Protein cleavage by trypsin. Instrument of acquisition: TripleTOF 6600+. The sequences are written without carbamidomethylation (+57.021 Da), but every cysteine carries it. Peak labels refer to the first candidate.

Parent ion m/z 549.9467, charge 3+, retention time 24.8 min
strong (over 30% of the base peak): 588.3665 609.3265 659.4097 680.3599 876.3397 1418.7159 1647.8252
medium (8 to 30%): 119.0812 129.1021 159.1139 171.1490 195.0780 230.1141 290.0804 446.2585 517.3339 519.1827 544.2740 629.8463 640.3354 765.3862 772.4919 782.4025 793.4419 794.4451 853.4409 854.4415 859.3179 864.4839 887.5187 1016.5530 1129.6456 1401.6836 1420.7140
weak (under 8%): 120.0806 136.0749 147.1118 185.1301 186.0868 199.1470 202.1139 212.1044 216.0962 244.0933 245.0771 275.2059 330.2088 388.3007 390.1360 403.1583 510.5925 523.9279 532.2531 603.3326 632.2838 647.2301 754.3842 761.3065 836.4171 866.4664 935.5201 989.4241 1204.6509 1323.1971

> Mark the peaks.
147.1118 y1 +K | 275.2059 y2 +K | 517.3339 y4 +EL | 588.3665 y5 +A | 659.4097 y6 +A | 330.2088 y6++ | 772.4919 y7 +L | 887.5187 y8 +D | 1016.5530 y9 +E | 1129.6456 y10 +L | 629.8463 y11++ +E | 1418.7159 y12 +C | 230.1141 b2 +TQ | 519.1827 b4 +CE | 761.3065 b6 +LE | 876.3397 b7 +D | 989.4241 b8 +L | 129.1021 y1-H2O | 1401.6836 y12-NH3 | 765.3862 y13-NH3++ | 212.1044 b2-H2O | 859.3179 b7-NH3 | 544.2740 prec-NH3+++ | 1647.8252 prec | 185.1301 internal LA | 245.0771 internal ED | 290.0804 internal CE

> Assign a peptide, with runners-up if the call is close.
TQCELEDLAAELKK, 0.99

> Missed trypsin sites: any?
Yes, 1; the enzyme did not cut after K13.

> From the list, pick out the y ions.
y1, y2, y4, y5, y6, y7, y8, y9, y10, y11 and y12.

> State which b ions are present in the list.
b2, b4, b6, b7 and b8.